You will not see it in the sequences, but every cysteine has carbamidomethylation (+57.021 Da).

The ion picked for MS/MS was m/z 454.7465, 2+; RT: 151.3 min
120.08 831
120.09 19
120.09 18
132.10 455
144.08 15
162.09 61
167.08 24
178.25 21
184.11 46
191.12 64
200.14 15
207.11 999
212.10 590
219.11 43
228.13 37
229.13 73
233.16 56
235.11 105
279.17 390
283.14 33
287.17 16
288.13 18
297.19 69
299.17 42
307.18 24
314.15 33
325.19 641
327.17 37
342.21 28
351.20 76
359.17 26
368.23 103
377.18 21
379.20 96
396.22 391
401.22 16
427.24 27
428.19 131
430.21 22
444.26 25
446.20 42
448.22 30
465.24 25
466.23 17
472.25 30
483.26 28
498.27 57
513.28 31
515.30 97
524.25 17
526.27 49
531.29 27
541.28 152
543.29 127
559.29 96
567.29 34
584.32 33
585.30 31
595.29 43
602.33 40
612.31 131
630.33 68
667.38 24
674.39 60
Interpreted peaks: 132.10 -> y1, 279.17 -> y2, 674.39 -> y6, 235.11 -> b2, 446.20 -> b4, 559.29 -> b5, 630.33 -> b6, 314.15 -> b3-H2O, 428.19 -> b4-H2O, 541.28 -> b5-H2O, 612.31 -> b6-H2O, 207.11 -> a2, 531.29 -> a5, 602.33 -> a6, 184.11 -> int(PN-CO), 191.12 -> int(AF-CO), 200.14 -> int(NL-CO), 212.10 -> int(PN), 219.11 -> int(AF), 228.13 -> int(NL), 299.17 -> int(NLA), 325.19 -> int(PNL), 359.17 -> int(FPN), 396.22 -> int(PNLA), 472.25 -> int(FPNL), 543.29 -> int(PNLAF), 120.08 -> F immonium
Top candidate: SFPNLAFI, almost certain
Molecular formula: C45H65N9O11 | Mass error: -2.1 ppm | Intensity explained: 80% | Bond coverage: 5 of 7 | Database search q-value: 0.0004 | From protein: Prolargin (PRELP, P51888) | Organism: Homo sapiens | Measured neutral mass: 907.478 Da | Termini: one end was not made by the enzyme

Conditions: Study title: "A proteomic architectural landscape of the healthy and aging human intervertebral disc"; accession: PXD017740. Organism(s): Homo sapiens. The sample: material: intervertebral disc; extract: 4M guanidine hydrochloride extract, tryptic peptides; fraction: high pH reversed-phase fraction 2. Cleavage enzyme: trypsin. Setup: Orbitrap Fusion Lumos, HCD.